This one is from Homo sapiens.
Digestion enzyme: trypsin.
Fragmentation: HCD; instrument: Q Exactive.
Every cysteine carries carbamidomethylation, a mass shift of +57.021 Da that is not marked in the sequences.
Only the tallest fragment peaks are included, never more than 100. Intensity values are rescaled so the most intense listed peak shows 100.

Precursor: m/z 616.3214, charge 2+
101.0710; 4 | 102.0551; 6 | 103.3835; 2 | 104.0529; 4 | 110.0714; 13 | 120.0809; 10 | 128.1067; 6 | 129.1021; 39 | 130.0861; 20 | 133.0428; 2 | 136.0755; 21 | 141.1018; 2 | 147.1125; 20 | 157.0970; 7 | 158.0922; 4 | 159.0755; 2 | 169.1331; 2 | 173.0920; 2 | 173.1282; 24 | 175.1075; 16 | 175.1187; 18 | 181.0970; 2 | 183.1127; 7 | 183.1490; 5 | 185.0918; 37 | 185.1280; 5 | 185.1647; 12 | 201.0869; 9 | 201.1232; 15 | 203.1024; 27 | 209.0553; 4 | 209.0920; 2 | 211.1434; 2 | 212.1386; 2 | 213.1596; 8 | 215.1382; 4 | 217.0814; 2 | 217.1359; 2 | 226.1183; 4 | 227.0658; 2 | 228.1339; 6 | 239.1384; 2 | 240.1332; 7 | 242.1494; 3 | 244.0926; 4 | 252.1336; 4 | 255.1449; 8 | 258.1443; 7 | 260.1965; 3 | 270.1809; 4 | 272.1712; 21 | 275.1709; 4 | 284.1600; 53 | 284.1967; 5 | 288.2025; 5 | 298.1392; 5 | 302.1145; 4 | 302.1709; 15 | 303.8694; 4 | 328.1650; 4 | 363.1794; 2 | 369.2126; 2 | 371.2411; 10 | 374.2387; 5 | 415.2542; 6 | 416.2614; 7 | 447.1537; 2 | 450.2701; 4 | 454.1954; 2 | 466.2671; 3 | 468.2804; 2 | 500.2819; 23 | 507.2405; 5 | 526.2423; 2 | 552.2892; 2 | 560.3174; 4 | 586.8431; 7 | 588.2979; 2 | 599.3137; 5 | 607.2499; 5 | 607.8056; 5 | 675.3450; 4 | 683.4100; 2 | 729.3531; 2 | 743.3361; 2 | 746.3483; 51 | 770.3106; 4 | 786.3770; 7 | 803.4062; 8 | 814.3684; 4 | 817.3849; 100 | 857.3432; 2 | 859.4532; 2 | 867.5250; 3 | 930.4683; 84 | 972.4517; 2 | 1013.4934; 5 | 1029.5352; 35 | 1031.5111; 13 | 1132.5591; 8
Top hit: TTVLAMDQ[+0.9840]VPR
Chance of being right: 99%
Modifications: deamidation on Q8
Share of listed intensity explained: 60%
From protein: NAD(P) transhydrogenase, mitochondrial (NNT, Q13423)
Location: 172-182
Protein's organism: Homo sapiens
Measured neutral mass: 1230.628 Da
Order not fixed by the main ion series: M6-D7
Matched peaks: [(817.3849, "y7+"), (930.4683, "y8+"), (284.1600, "b3-H2O+"), (746.3483, "y6+"), (185.0918, "b2-H2O+"), (1029.5352, "y9+"), (203.1024, "b2+"), (173.1282, "internal TV-CO"), (500.2819, "y4+"), (272.1712, "y2+"), (175.1187, "y1+"), (175.1075, "a2+"), (201.1232, "internal TV"), (302.1709, "b3+"), (185.1647, "internal VL-CO"), (371.2411, "y3+"), (255.1449, "y2-NH3+"), (213.1596, "internal VL"), (183.1127, "internal TV-H2O"), (415.2542, "b4+"), (607.8056, "prec-NH3++"), (185.1280, "internal LA"), (284.1967, "internal VLA"), (158.0922, "y1-NH3+"), (104.0529, "Imm-M"), (468.2804, "b5-H2O+"), (447.1537, "internal AMDQ[+0.9840]")]